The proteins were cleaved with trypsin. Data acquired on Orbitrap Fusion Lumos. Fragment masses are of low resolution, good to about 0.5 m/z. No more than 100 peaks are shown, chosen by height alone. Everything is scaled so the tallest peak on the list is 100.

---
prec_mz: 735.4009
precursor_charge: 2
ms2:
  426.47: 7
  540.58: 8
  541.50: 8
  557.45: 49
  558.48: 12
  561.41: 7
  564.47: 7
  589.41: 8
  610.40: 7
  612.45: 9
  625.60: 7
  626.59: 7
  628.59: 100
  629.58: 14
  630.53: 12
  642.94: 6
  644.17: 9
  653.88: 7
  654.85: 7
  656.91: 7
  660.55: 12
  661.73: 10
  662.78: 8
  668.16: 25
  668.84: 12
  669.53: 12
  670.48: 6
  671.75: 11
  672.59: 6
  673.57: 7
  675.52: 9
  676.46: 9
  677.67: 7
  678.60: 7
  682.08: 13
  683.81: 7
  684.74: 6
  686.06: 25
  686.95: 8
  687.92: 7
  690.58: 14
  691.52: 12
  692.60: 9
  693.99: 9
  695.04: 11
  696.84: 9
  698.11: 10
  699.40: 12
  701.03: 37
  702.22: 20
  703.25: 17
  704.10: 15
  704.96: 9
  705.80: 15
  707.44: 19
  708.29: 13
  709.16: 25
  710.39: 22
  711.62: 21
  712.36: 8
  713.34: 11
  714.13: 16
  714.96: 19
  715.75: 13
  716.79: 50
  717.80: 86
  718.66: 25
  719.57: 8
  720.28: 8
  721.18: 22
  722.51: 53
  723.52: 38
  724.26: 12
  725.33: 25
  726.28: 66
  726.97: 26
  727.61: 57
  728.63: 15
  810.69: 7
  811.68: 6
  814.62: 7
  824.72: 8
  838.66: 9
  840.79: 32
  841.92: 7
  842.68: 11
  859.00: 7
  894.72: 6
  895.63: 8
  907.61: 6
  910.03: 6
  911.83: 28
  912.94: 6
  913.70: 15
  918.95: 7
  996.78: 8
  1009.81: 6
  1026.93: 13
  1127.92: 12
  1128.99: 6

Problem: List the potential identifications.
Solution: VDGATDAIVAPANKK (0.99)

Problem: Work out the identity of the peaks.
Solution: 426.47 = b5-H2O; 541.50 = b6-H2O; 557.45 = y5; 558.48 = y5 isotope; 612.45 = b7-H2O; 628.59 = y6; 629.58 = y6 isotope; 726.28 = precursor-H2O++; 727.61 = y7; 728.63 = y7 isotope; 814.62 = a9; 840.79 = y8; 841.92 = y8 isotope; 842.68 = b9; 894.72 = y9-NH3; 895.63 = b10-H2O; 911.83 = y9; 912.94 = y9 isotope; 913.70 = b10; 1009.81 = y10-NH3; 1026.93 = y10; 1127.92 = y11; 1128.99 = y11 isotope

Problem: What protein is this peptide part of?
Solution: Macro domain-containing protein (SELMODRAFT_132911, D8T5Z4), residues 26 to 40; number of other genes with the same peptide: 1.

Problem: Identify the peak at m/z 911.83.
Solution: For m/z 911.83, the assignment is y9: the last 9 residues (AIVAPANKK), charge 1+.